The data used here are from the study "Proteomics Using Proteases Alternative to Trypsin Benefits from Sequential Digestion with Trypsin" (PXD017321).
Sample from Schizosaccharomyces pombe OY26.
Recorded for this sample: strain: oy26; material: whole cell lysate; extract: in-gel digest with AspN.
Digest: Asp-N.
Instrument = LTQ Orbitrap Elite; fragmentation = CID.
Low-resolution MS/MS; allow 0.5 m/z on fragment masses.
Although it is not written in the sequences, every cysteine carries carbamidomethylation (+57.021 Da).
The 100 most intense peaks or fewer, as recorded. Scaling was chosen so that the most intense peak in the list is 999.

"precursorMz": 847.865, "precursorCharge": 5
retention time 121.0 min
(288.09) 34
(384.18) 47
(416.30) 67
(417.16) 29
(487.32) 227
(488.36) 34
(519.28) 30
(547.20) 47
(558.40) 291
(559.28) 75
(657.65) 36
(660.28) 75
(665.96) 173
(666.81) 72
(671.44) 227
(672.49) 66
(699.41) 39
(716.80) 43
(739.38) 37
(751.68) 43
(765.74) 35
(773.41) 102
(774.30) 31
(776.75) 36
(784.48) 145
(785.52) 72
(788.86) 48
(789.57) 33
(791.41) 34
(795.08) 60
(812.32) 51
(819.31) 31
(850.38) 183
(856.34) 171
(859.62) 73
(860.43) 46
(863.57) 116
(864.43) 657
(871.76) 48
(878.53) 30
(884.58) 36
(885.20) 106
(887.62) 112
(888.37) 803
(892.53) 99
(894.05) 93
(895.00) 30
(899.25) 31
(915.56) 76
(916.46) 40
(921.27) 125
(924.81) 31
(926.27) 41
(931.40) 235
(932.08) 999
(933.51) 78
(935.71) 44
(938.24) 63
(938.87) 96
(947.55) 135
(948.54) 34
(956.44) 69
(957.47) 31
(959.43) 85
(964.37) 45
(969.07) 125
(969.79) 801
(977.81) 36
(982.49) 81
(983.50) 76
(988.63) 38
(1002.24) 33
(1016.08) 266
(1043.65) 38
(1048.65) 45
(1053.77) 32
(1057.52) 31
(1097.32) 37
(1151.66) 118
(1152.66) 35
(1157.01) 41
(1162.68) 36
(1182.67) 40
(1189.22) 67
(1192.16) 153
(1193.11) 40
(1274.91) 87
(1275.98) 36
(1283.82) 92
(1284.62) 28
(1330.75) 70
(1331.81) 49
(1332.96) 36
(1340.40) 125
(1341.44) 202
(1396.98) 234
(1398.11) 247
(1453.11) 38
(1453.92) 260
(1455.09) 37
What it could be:
#1 VEAEQVHQSLRSLVLSYAHFSPSILIPASQYLLAAQLR (confidence 99%)
Explained intensity: 23%; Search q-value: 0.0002; Organism: Schizosaccharomyces pombe; Neutral mass: 4234.289 Da; Residues the ladder does not order: V1-S23, P27-A28, S29-Q30, Q36-R38
Peak annotations: 416.30 -> y3; 487.32 -> y4; 488.36 -> y4 isotope; 558.40 -> y5; 559.28 -> y5 isotope; 665.96 -> y12++; 671.44 -> y6; 672.49 -> y6 isotope; 784.48 -> y7; 785.52 -> y7 isotope; 856.34 -> b23+++; 894.05 -> b24+++; 947.55 -> y8; 948.54 -> y8 isotope; 1151.66 -> b31+++; 1162.68 -> y10; 1283.82 -> b23++; 1330.75 -> y12; 1331.81 -> y12 isotope; 1340.40 -> b24++; 1396.98 -> b25++